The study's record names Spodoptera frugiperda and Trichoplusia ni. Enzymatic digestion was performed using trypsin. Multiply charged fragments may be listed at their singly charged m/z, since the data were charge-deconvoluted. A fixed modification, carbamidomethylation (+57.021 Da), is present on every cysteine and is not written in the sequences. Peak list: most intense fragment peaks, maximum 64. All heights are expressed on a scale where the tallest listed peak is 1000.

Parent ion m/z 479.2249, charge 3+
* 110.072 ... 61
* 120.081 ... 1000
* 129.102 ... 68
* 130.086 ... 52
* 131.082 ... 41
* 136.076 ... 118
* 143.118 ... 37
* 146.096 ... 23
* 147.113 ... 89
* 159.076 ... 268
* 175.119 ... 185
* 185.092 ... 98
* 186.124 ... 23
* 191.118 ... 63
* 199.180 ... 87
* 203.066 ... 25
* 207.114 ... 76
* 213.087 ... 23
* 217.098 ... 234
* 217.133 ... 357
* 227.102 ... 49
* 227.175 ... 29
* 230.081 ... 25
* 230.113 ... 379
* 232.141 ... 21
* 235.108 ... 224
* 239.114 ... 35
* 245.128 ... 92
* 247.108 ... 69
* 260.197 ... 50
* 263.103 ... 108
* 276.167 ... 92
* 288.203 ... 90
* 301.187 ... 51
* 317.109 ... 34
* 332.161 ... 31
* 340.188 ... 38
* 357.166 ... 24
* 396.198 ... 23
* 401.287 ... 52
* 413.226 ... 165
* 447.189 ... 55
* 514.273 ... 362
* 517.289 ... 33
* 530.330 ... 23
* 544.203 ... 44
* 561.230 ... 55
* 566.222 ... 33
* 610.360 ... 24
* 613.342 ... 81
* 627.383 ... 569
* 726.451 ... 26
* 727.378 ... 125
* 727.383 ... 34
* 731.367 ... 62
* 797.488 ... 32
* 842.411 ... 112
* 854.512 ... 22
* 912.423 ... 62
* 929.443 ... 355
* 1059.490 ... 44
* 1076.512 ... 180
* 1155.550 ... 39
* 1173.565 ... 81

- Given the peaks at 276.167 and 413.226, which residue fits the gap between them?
  Gap of 137.059 observed, consistent with residue mass 137.059 for histidine (H).

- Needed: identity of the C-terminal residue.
  Arginine, symbol R.

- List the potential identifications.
  FDPFSDNVTHTR (secure)

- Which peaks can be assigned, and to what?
  120.081 imm F; 514.273 y4; 217.133 internal-PF-CO; 929.443 y8; 235.108 a2; 175.119 y1; 1076.512 y9; 413.226 y3; 842.411 y7; 263.103 b2; 185.092 internal-DP-CO; 276.167 y2; 245.128 internal-PF; 613.342 y5; 1173.565 y10; 207.114 y3++; 912.423 y8-NH3; 110.072 imm H; 561.230 internal-PFSDN; 447.189 internal-DPFS; 1059.490 y9-NH3; 1155.550 y10-H2O; 239.114 internal-TH; 727.383 y6; 317.109 internal-SDN; 332.161 a3; 203.066 internal-SD; 213.087 internal-DP; 396.198 y3-NH3

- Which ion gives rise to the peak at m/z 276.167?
  Assignment for m/z 276.167: y2, i.e. the last 2 residues (TR), charge 1+.

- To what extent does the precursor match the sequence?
  Theoretical m/z = 479.2249, thus error = +0.1 ppm.

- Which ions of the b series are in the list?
  b2.